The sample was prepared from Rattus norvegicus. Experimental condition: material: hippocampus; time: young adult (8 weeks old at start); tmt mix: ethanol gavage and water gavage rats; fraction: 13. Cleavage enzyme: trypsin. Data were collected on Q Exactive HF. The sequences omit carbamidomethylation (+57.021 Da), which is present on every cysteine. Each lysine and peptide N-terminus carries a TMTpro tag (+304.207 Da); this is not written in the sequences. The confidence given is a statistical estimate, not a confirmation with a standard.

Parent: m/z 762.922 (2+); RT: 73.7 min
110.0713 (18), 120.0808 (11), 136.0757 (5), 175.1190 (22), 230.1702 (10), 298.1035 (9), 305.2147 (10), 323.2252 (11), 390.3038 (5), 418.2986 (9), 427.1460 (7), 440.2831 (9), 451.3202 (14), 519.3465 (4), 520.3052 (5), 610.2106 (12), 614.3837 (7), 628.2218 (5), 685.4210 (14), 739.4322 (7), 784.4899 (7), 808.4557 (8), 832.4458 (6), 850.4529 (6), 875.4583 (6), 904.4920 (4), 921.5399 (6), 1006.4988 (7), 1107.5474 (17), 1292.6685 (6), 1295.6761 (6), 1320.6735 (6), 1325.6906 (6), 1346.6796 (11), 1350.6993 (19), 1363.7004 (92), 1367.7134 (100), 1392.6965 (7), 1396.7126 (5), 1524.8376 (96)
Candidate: LTMGTLLNSDR, probability 0.99
Chemical formula: C58[13C]7H114N16[15N]2O21S | Backbone bonds with an ion: 6 of 10 | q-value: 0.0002 | Source protein: Voltage-dependent calcium channel gamma-3 subunit (Cacng3, Q8VHX0) | Location: 274-284 | Protein's organism: Rattus norvegicus | Observed mass: 1523.829 Da | Order not shown by the fragments: G4-T5, L7-D10
Ions assigned:
175.1190  y1
875.4583  y8
1006.4988  y9
1107.5474  y10
418.2986  b1
519.3465  b2
808.4557  b5
921.5399  b6
390.3038  a1
1524.8376  p
305.2147  whole tag